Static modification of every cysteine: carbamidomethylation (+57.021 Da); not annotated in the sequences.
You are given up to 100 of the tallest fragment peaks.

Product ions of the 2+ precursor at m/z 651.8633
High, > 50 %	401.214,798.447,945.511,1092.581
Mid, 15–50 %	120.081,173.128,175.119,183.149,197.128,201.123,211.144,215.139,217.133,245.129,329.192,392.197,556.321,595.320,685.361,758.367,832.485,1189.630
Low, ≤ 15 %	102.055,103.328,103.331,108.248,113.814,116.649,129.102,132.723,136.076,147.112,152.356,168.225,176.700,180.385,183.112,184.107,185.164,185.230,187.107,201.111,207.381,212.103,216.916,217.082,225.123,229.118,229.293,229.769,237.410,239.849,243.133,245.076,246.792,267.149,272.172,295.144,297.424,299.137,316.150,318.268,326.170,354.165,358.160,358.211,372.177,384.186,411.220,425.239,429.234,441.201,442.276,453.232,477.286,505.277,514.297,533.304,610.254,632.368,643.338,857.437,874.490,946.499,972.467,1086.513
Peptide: LPFFLENLGPR
Chance of being right: 75%
Lower-ranked matches: IPFFLENLGPR (25%)
The I/L forms fit the peaks equally well.
Neutral mass: 1301.712 Da
What each peak is (first sequence):
102.055	immonium E
120.081	immonium F
175.119	y1
183.149	a2
211.144	b2
215.139	internal LE-CO
217.133	internal PF-CO
225.123	internal LE-H2O
243.133	internal LE
245.129	internal PF
267.149	internal FF-CO
272.172	y2
295.144	internal FF
329.192	y3
358.211	b3
392.197	internal PFF
442.276	y4
477.286	a4
505.277	b4
556.321	y5
595.320	y10++
685.361	y6
798.447	y7
945.511	y8
1092.581	y9
1189.630	y10

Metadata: Sample from Stylophora pistillata. The sample: material: skeleton (cleaned skeletal powder); treatment: BS3 cross-linking; extract: EDTA-soluble skeletal organic matrix. Peptides were generated by digestion with trypsin. Spectrometer: Q Exactive HF.